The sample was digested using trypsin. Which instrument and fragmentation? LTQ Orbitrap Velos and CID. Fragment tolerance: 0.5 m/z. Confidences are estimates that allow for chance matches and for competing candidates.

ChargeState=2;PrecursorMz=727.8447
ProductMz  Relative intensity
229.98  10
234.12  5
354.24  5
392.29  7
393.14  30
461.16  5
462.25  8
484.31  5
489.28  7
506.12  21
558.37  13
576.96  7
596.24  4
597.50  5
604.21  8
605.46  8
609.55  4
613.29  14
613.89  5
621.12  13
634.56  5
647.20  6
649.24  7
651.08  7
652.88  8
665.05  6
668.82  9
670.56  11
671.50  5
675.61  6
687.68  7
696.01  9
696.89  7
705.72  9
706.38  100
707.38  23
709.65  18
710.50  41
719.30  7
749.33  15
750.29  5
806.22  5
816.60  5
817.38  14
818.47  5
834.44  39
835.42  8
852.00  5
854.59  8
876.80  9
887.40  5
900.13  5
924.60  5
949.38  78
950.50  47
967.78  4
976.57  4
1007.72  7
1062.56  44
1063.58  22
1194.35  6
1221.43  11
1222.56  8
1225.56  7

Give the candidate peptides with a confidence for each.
{"DNYLDQPFDLSK": "confident, 99%"}

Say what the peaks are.
234.12 y2, 462.25 y4, 706.38 y6, 834.44 y7, 949.38 y8, 1062.56 y9, 1225.56 y10, 613.29 y10²⁺, 670.56 y11²⁺, 229.98 b2, 393.14 b3, 506.12 b4, 621.12 b5, 749.33 b6, 1221.43 b10, 817.38 y7-NH3, 489.28 b4-NH3, 604.21 b5-NH3, 707.38 y6 iso1, 750.29 b6 iso1, 818.47 y7-NH3 iso1, 835.42 y7 iso1, 950.50 y8 iso1, 1063.58 y9 iso1, 1222.56 b10 iso1

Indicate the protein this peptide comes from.
Lon protease (lon, A0A7W7Z9G5, Granulicella aggregans), residues 474 to 485 (not unique: other genes encoding it, 1).

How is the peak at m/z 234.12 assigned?
The signal at m/z 234.12 corresponds to y2, namely the last 2 residues (SK), charge 1+.

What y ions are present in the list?
y2, y4, y6, y7, y8, y9, y10 and y11.

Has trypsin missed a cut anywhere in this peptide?
None present.